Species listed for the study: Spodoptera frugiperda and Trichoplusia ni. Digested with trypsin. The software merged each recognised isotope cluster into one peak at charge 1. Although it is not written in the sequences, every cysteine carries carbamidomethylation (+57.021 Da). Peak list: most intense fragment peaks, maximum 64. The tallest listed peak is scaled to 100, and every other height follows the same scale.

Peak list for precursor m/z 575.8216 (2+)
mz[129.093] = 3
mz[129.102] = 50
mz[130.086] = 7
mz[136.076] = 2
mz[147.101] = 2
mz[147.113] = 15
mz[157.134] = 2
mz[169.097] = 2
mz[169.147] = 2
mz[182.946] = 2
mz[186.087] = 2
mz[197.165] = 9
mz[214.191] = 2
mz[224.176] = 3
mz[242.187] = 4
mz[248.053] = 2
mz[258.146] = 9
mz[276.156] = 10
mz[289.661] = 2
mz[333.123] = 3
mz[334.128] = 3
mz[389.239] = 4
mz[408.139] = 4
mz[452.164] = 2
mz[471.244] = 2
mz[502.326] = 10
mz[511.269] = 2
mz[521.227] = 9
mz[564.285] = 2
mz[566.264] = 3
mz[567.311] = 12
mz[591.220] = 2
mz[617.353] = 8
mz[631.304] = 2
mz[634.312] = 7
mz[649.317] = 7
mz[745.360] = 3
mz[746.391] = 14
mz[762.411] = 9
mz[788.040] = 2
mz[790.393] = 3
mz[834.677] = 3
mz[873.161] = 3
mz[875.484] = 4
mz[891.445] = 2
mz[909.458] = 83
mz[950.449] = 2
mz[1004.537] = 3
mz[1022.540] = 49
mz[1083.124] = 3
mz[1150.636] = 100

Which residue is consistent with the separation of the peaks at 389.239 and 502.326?
Spacing 113.087 -> leucine or isoleucine (L/I), residue mass 113.084.

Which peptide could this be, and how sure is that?
KLYEDLLEK (confident)

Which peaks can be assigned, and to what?
y1-H2O: 129.102
y1-NH3: 130.086
immonium Y: 136.076
y1: 147.113
a2: 214.191
b2-H2O: 224.176
b2: 242.187
y2-H2O: 258.146
y2: 276.156
y3: 389.239
int YED: 408.139
int EDLL: 471.244
y4: 502.326
int LYED: 521.227
parent-NH3++: 567.311
y5: 617.353
b5-H2O: 631.304
b5: 649.317
y6: 746.391
b6: 762.411
b7: 875.484
y7-H2O: 891.445
y7: 909.458
b8: 1004.537
y8: 1022.540
parent: 1150.636

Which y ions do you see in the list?
y1, y2, y3, y4, y5, y6, y7 and y8.

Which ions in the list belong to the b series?
b2, b5, b6, b7 and b8.